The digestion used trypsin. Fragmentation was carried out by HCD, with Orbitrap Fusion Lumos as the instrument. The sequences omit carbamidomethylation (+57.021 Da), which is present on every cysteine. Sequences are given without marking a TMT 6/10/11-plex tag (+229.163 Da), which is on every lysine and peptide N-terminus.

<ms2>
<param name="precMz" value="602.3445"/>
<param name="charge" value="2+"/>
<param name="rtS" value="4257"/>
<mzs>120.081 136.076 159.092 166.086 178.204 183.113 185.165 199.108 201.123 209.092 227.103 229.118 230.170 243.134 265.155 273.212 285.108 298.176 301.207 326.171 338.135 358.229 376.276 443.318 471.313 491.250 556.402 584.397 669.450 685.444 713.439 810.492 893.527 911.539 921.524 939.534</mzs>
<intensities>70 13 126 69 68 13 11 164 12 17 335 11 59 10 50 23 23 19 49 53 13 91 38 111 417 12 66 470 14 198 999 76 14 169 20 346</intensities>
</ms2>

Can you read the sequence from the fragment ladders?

The precursor sits at m/z 602.3445 with charge 2+, so the neutral mass is 1202.674 Da.

y-ion ladder, read starting at the C-terminus, from H2O plus a proton (19.018):
y1 166.086: +147.068 = F
y2 265.155: +99.069 = V
y4 491.250: +226.095 = tentatively E + P, order unknown
Final y -> MH+: 712.43 = residues not identified by this step

Beginning at a proton (1.007), read the b ions from the N-terminus:
b1 301.207: +300.200 = A with the terminal +229.16
b2 358.229: +57.022 = G
b3 471.313: +113.084 = L/I
b4 584.397: +113.084 = L/I
b5 713.439: +129.042 = E
b6 810.492: +97.053 = P
b7 939.534: +129.042 = E
MH+ - H2O - last b ion: 246.14 = tentatively F + V, order unknown

Calculated mass 1202.675 Da; matched peptide AGLLEPEVF. These steps cannot tell L from I.

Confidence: 99%
Assigned peaks:
b5 713.439
b4 584.397
b3 471.313
b7 939.534
internal EP 227.103
a5 685.444
a7 911.539
internal EP-CO 199.108
a3 443.318
b2 358.229
b6 810.492
immonium F 120.081
y1 166.086
a4 556.402
whole tag 230.170
internal PEV 326.171
y2 265.155
b1 301.207
a1 273.212
b7-H2O 921.524
internal EP-H2O 209.092
y4 491.250
internal EV-CO 201.123
internal EV 229.118
internal LE 243.134